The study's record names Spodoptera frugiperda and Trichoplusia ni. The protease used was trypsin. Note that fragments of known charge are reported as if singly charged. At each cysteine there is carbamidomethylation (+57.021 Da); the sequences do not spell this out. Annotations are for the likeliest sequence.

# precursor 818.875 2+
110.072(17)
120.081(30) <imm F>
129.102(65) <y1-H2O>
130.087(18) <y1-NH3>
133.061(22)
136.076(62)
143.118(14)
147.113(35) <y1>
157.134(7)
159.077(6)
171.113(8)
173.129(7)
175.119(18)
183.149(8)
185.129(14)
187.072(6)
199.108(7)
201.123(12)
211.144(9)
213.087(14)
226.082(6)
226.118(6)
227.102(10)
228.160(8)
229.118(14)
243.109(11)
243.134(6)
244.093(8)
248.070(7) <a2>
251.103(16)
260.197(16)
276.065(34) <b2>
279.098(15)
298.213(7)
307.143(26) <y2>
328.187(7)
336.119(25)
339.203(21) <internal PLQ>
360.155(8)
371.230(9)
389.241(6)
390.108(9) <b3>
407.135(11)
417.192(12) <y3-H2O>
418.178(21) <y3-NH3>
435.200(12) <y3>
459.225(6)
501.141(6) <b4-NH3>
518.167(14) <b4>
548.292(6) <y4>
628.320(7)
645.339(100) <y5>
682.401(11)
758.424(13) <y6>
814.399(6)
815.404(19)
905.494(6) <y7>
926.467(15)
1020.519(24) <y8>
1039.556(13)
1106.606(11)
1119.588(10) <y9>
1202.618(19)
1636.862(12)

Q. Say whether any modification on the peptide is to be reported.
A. No reportable modification.

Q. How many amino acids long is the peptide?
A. Number of residues: 13.

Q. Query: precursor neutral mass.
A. Multiplying (m/z − 1.00728) by 2 gives a neutral mass of 1635.735 Da.

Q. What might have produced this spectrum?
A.
#1 DCNQVDFLPLQCK (confidence 99%)

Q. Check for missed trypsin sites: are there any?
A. Zero missed sites.